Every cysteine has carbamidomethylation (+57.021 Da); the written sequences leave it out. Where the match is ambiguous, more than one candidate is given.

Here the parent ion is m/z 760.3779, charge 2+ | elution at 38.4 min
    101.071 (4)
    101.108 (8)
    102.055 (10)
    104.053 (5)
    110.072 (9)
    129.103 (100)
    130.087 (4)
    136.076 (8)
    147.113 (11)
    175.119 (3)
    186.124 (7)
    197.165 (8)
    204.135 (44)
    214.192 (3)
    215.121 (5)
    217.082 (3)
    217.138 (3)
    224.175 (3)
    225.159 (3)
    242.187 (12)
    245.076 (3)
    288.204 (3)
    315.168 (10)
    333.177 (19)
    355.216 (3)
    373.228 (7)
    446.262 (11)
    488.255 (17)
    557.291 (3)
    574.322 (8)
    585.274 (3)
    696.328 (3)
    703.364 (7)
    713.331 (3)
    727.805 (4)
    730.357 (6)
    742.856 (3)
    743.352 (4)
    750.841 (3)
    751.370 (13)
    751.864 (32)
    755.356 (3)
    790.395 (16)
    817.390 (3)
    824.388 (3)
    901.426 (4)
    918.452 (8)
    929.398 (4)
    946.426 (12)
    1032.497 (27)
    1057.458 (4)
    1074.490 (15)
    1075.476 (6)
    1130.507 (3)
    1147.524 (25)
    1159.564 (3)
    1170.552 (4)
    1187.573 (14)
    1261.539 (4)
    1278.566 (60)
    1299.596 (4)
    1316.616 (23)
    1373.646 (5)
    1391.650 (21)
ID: KIMDNQSEQLEGK
ID confidence: 0.99
PTMs: none; Formula: C62H106N18O24S; Calculated mass: 1518.7348 Da; Cleavages seen: 12 of 12; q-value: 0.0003; Neutral mass: 1518.741 Da
Fragment annotation: y1-H2O = 129.103, y11 = 1278.566, y2 = 204.135, precursor-NH3(2+) = 751.864, y9 = 1032.497, y10 = 1147.524, b11 = 1316.616, y12 = 1391.650, y3 = 333.177, b4 = 488.255, y7 = 790.395, b9 = 1074.490, b10 = 1187.573, precursor-H2O(2+) = 751.370, b8 = 946.426, b2 = 242.187, y1 = 147.113, y4 = 446.262, y3-H2O = 315.168, imm E = 102.055, y5 = 574.322, y8 = 918.452, a1 = 101.108, y2-H2O = 186.124, y6 = 703.364, b3 = 373.228, b6 = 730.357, b12 = 1373.646, imm M = 104.053, imm Q = 101.071, y1-NH3 = 130.087, b8-NH3 = 929.398, y11-NH3 = 1261.539, b11-NH3 = 1299.596, y8-NH3 = 901.426, b9-NH3 = 1057.458, b10-NH3 = 1170.552, b6-NH3 = 713.331, y12(2+) = 696.328, y5-NH3 = 557.291, SE internal = 217.082, b7 = 817.390, b3-H2O = 355.216, a2 = 214.192, b2-H2O = 224.175, b5-NH3 = 585.274, y10-NH3 = 1130.507, b2-NH3 = 225.159

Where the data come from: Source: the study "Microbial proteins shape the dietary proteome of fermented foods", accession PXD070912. Experimental condition: material: tempeh; extract: SDS lysate, S-Trap tryptic peptides. Digestion: trypsin. Acquired on Orbitrap Exploris 480 with HCD.